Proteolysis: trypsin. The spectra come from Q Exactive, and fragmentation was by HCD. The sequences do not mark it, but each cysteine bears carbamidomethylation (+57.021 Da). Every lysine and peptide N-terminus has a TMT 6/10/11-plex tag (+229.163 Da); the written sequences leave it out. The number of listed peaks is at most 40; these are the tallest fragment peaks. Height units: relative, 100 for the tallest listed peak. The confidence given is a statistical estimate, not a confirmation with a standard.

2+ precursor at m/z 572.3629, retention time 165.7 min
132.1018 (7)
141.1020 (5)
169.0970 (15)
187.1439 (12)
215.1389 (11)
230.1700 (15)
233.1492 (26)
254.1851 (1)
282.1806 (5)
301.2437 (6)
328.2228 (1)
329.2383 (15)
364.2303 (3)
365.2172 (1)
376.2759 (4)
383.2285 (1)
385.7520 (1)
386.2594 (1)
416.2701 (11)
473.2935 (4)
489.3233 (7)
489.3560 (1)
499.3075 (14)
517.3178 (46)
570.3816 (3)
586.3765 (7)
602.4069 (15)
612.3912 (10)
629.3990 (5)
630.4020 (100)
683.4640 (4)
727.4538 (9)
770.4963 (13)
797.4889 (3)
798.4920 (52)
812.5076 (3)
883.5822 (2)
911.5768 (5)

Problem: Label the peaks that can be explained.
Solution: y1 132.1018, y2 233.1492, b1 329.2383, b2 416.2701, b3 517.3178, b4 630.4020, b5 727.4538, b6 798.4920, b7 911.5768, y2-H2O 215.1389, y3-H2O 328.2228, b3-H2O 499.3075, b4-H2O 612.3912, a1 301.2437, a3 489.3233, a4 602.4069, a6 770.4963, a7 883.5822, int(PA-CO) 141.1020, int(PA) 169.0970, int(LPA) 282.1806, int(TLPA) 383.2285, whole tag 230.1700

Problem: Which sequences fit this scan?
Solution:
* VSTLPAITL, firm

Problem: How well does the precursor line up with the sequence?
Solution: m/z (calc) = 572.3630; error = -0.1 ppm.

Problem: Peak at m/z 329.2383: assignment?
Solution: At m/z 329.2383 the ion is b1, which denotes the first residue (V), charge 1+.